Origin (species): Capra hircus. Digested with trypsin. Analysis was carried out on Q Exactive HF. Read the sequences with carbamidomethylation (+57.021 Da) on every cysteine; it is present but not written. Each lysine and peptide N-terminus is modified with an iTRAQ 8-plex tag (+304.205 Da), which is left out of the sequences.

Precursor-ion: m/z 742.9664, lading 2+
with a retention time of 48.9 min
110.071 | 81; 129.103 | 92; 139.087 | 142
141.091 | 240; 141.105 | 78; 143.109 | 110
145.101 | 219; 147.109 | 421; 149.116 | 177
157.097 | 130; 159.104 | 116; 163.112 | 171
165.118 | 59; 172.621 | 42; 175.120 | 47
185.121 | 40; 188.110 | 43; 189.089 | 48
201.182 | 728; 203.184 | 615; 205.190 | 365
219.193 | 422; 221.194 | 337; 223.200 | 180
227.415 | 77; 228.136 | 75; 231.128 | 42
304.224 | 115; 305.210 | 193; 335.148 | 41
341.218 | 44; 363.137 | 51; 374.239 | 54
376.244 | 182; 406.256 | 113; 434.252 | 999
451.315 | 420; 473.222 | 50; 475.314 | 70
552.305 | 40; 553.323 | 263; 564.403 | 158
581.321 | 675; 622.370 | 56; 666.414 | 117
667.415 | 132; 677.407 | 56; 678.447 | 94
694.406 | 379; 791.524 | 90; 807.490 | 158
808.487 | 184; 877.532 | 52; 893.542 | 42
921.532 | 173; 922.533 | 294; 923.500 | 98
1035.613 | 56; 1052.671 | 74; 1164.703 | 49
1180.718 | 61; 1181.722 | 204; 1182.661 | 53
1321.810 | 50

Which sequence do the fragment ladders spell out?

Precursor (2+) at m/z 742.9664: neutral mass 1483.918 Da.

The y ions, taken from the C-terminus, build up from water plus a proton (19.018):
y1 451.315: +432.297 = K(+304.21)
y2 564.403: +113.088 = L/I
y3 678.447: +114.044 = N
y4 791.524: +113.077 = L/I
The gap from the last y ion to the whole peptide (MH+) is 693.40, which corresponds to a gap that this step does not resolve

b series | from N-terminus | start H+ (1.007):
b1 434.252: +433.245 = E with the terminal +304.21
b2 581.321: +147.069 = F
b3 694.406: +113.085 = L/I
b4 807.490: +113.084 = L/I
b5 921.532: +114.042 = N
The whole peptide (MH+ - H2O) lies 545.38 above the last b ion, matching a gap that could be K(+304.21) + L/I

Result: EFILNLK, 1483.922 Da (calculated). The mass differences alone cannot distinguish L from I.

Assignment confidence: probable
Assigned peaks:
434.252,b1
581.321,b2
451.315,y1
694.406,b3
553.323,a2
305.210,intact tag
921.532,b5
564.403,y2
807.490,b4
666.414,a3
406.256,a1
678.447,y3
791.524,y4
341.218,ILN internal
893.542,a5